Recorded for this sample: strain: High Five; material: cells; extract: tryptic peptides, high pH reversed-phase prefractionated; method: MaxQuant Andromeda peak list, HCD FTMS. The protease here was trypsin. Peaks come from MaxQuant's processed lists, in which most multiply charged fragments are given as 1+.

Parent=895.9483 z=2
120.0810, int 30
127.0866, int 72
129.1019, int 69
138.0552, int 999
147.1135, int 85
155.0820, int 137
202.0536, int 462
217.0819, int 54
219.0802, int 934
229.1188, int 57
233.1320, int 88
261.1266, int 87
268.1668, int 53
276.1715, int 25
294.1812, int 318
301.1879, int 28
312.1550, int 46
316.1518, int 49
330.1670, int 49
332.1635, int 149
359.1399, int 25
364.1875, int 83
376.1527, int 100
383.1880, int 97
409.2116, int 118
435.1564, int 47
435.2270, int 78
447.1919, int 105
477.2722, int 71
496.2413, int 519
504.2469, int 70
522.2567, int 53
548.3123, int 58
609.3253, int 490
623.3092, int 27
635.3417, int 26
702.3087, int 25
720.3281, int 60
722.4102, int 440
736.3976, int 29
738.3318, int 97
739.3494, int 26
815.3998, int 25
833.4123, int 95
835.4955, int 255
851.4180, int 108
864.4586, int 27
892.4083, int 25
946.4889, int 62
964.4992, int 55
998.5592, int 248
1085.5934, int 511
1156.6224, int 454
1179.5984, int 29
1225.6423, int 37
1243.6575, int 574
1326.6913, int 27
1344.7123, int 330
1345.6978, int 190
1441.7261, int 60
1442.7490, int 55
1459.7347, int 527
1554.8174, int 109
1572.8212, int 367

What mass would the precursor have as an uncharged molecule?
The expression (m/z − 1.00728) × 2 evaluates to 1789.882 Da.

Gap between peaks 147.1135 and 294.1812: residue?
The step is 147.0677; phenylalanine (F) has residue mass 147.0684 and matches it.

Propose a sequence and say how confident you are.
* AM[+15.9949]LDTSASYLLLSDFK 0.99

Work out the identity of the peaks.
Imm-F (120.0810); y1-H2O (129.1019); y1 (147.1135); b2-CH4SO (155.0820); internal DT (217.0819); b2 (219.0802); internal LD (229.1188); internal M[+15.9949]L-CO (233.1320); internal M[+15.9949]L (261.1266); b3-CH4SO (268.1668); y2-H2O (276.1715); y2 (294.1812); internal LDT-H2O (312.1550); internal LSD (316.1518); internal LDT (330.1670); b3 (332.1635); internal SYL (364.1875); internal M[+15.9949]LD (376.1527); y3 (409.2116); internal ASYL (435.2270); b4 (447.1919); internal SYLL (477.2722); y4 (496.2413); y5 (609.3253); y6 (722.4102); y7 (835.4955); y15-H2O 2+ (851.4180); b9-CH4SO (892.4083); y8 (998.5592); y9 (1085.5934); y10 (1156.6224); y11-H2O (1225.6423); y11 (1243.6575); y12-H2O (1326.6913); y12 (1344.7123); y13-H2O (1441.7261); y13 (1459.7347); y14-H2O (1554.8174); y14 (1572.8212)

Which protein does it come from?
LOW QUALITY PROTEIN: enhancer of mRNA-decapping protein 4 (LOC118273582, A0A9R0ENE5, Spodoptera frugiperda), residues 351 to 366; the same sequence is also encoded elsewhere (other genes: 2).

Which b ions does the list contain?
b2, b3 and b4.